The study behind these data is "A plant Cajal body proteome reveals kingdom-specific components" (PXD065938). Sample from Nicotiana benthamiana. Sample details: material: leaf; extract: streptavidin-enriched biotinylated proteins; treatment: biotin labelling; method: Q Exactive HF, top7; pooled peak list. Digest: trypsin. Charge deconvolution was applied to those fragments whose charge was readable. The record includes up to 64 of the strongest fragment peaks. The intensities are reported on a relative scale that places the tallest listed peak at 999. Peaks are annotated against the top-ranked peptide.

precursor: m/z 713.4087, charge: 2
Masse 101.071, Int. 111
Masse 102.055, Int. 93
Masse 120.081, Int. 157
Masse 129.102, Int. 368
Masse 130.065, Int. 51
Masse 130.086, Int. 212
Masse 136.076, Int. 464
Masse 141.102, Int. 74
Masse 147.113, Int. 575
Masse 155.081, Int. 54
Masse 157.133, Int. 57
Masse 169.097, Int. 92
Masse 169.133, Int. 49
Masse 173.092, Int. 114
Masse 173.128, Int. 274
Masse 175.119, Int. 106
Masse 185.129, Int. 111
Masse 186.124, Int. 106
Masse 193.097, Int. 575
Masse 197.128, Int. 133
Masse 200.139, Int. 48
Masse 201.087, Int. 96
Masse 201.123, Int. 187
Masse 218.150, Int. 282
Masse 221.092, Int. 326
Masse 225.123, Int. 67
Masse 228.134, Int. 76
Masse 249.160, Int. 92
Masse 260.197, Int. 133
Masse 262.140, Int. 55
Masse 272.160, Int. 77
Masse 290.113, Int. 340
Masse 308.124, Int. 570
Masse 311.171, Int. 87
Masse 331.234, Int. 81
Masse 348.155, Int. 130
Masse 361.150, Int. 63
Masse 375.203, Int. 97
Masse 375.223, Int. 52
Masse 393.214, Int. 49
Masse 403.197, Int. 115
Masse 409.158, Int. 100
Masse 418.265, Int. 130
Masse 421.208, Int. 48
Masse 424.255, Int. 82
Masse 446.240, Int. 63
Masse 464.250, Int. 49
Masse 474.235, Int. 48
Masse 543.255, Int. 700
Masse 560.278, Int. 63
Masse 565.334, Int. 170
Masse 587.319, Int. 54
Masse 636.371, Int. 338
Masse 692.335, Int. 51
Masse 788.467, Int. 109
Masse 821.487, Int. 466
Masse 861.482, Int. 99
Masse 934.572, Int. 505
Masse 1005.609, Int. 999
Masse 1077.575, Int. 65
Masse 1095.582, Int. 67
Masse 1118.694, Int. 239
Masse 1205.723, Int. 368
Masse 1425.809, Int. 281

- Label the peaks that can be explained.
  y1 147.113 | y2 218.150 | y3 331.234 | y4 418.265 | y5 565.334 | y6 636.371 | y7 821.487 | y8 934.572 | y9 1005.609 | y10 1118.694 | y11 1205.723 | b2 221.092 | b3 308.124 | b4 421.208 | b8 861.482 | b10 1095.582 | y1-H2O 129.102 | y1-NH3 130.086 | y2-H2O 200.139 | y2-NH3 201.123 | b3-H2O 290.113 | b4-H2O 403.197 | b5-H2O 474.235 | b6-H2O 587.319 | b10-H2O 1077.575 | a2 193.097 | a4 393.214 | p 1425.809 | internal IA-CO 157.133 | internal IA 185.129 | internal SIA 272.160 | Imm-F 120.081 | Imm-Y 136.076

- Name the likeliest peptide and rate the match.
  1. GYSIALK[Carbamidomethyl]AFSLAK [0.90]

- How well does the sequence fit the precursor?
  Compared with the calculated m/z (713.4087), the error amounts to +0.1 ppm.

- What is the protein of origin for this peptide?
  Large ribosomal subunit protein bL32c (rpl32, Q3C1N8, Nicotiana sylvestris), residues 24 to 36.

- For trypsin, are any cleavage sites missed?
  No.

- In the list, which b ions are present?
  b2, b3, b4, b8 and b10.